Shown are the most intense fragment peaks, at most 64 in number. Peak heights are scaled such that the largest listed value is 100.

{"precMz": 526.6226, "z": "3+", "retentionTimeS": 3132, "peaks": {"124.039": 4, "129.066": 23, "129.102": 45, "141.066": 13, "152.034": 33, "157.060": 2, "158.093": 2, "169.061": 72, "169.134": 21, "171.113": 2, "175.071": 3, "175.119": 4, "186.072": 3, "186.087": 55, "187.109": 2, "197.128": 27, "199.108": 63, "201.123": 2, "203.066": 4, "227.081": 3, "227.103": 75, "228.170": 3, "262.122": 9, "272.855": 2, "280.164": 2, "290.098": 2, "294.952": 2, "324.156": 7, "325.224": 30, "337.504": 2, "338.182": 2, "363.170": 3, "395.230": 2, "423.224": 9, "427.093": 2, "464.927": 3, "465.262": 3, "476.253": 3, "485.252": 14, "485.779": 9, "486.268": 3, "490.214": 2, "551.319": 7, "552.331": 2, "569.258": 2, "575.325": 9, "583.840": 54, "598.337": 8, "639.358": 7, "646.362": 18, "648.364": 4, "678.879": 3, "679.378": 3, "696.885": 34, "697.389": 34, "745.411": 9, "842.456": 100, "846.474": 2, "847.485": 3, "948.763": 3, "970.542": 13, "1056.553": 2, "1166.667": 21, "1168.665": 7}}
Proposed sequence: GQPEPVKPFLFYR 99%
PTMs: none | Elemental formula: C77H112N18O18 | Share of listed intensity explained: 76% | From protein: Interleukin-36 gamma (IL36G, Q9NZH8) | Protein positions: 109-121 | Measured neutral mass: 1576.846 Da
Peaks accounted for: 842.46 = y6, 227.10 = int. PE, 169.06 = b2-NH3, 199.11 = int. PE-CO, 186.09 = b2, 583.84 = y9^2+, 697.39 = y11^2+ isotope, 696.89 = y11^2+, 325.22 = int. PVK, 197.13 = int. PV, 169.13 = int. PV-CO, 1166.67 = y9, 485.25 = y3, 970.54 = y7, 485.78 = y7^2+, 745.41 = y5, 575.33 = y9-NH3^2+, 423.22 = int. PEPV, 598.34 = y4, 551.32 = int. PEPVK, 639.36 = y10-H2O^2+, 324.16 = int. PEP, 175.12 = y1, 648.36 = y10^2+, 465.26 = y11^3+ isotope, 464.93 = y11^3+, 228.17 = int. VK, 158.09 = a2, 338.18 = y2

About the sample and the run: Sample organism: Homo sapiens. Fragmentation type: HCD.